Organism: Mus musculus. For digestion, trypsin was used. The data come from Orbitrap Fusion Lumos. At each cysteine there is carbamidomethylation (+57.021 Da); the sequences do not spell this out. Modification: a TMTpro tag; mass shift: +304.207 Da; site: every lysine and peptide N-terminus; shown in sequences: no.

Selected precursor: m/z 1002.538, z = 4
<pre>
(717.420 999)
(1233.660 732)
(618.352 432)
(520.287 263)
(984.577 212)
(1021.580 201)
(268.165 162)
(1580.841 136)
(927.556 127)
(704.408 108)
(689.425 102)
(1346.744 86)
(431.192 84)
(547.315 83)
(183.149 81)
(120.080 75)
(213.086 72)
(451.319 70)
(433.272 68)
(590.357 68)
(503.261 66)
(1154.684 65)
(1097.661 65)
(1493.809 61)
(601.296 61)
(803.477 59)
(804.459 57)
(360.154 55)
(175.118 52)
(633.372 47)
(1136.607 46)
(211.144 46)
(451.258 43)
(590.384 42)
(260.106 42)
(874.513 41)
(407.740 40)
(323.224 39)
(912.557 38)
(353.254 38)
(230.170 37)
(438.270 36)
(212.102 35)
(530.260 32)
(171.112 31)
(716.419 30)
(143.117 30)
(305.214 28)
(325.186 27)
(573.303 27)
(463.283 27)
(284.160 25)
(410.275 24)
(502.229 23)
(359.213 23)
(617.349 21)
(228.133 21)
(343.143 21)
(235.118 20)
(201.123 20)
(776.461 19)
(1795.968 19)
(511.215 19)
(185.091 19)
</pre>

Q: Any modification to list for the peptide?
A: No modifications to list.

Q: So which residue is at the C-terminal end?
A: Arginine, written R.

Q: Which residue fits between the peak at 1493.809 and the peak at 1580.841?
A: The gap is 87.032, which matches serine (S), residue mass 87.032.

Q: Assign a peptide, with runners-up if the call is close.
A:
* QGGAVPIGIGIGNADISEMQTISFIPDFAVAIPTFR: 99%

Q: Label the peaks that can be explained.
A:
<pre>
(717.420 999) [b5+]
(1233.660 732) [y11+]
(618.352 432) [b4+]
(520.287 263) [y4+]
(984.577 212) [b8+]
(1021.580 201) [y9+]
(268.165 162) [AVP internal]
(1580.841 136) [y14+]
(927.556 127) [b7+]
(704.408 108) [y6+]
(689.425 102) [a5+]
(1346.744 86) [y12+]
(431.192 84) [PDFA internal]
(547.315 83) [b3+]
(183.149 81) [PI-CO internal]
(120.080 75) [Imm-F]
(213.086 72) [PD internal]
(451.319 70) [unknown]
(433.272 68) [b1+]
(590.357 68) [a4+]
(503.261 66) [y4-NH3+]
(1154.684 65) [b10+]
(1097.661 65) [b9+]
(1493.809 61) [y13+]
(601.296 61) [PDFAVA internal]
(803.477 59) [y7+]
(804.459 57) [unknown]
(360.154 55) [PDF internal]
(175.118 52) [y1+]
(633.372 47) [y5+]
(1136.607 46) [y10+]
(211.144 46) [PI internal]
(451.258 43) [unknown]
(590.384 42) [unknown]
(260.106 42) [MQ internal]
(874.513 41) [y8+]
(407.740 40) [unknown]
(323.224 39) [unknown]
(912.557 38) [unknown]
(353.254 38) [unknown]
(230.170 37) [unknown]
(438.270 36) [PIGIG internal]
(212.102 35) [unknown]
(530.260 32) [PDFAV internal]
(171.112 31) [AV internal]
(716.419 30) [unknown]
(143.117 30) [AV-CO internal]
(305.214 28) [whole tag]
(325.186 27) [GAVP internal]
(573.303 27) [unknown]
(463.283 27) [unknown]
(284.160 25) [unknown]
(410.275 24) [unknown]
(502.229 23) [unknown]
(359.213 23) [unknown]
(617.349 21) [unknown]
(228.133 21) [GAV internal]
(343.143 21) [unknown]
(235.118 20) [unknown]
(201.123 20) [IS internal]
(776.461 19) [unknown]
(1795.968 19) [unknown]
(511.215 19) [unknown]
(185.091 19) [PD-CO internal]
</pre>

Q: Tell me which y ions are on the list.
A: y1, y4, y5, y6, y7, y8, y9, y10, y11, y12, y13 and y14.

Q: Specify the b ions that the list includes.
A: b1, b3, b4, b5, b7, b8, b9 and b10.